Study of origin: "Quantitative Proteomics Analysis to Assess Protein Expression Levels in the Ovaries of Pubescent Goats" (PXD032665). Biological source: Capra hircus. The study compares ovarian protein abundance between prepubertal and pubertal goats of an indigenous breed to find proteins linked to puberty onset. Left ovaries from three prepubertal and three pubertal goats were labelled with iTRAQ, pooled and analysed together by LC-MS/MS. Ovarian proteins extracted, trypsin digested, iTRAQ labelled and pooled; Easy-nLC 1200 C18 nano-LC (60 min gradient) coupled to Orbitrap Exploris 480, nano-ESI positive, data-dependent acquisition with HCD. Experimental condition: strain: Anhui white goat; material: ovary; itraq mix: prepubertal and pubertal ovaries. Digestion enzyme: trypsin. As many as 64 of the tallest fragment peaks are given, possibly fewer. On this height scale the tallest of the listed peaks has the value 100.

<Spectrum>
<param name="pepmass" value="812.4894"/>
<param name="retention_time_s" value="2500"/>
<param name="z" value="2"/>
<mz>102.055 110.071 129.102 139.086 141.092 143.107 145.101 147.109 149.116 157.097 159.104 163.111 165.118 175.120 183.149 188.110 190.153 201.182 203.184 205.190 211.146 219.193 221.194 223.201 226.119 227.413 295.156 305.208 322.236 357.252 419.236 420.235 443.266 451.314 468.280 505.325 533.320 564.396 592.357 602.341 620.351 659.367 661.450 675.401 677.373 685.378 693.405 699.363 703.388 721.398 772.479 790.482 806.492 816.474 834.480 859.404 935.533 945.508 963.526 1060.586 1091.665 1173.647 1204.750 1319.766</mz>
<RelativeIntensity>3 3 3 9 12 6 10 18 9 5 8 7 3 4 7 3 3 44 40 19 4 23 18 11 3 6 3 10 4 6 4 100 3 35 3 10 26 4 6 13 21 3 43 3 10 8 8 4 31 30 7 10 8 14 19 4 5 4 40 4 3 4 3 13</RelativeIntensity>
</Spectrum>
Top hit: [iTRAQ8plex]-DLSTIEPLK[iTRAQ8plex] - more likely than not, 65%; or [iTRAQ8plex]-DISTLEPLK[iTRAQ8plex] - less likely, 35%
Fragment matches, assuming the first: 102.055 E immonium, 305.208 cleaved tag, 420.235 b1, 451.314 y1, 505.325 a2, 533.320 b2, 564.396 y2, 592.357 a3, 602.341 b3-H2O, 620.351 b3, 661.450 y3, 693.405 a4, 703.388 b4-H2O, 721.398 b4, 772.479 y4-H2O, 790.482 y4, 806.492 a5, 816.474 b5-H2O, 834.480 b5, 935.533 a6, 945.508 b6-H2O, 963.526 b6, 1060.586 b7, 1091.665 y7, 1173.647 b8, 1204.750 y8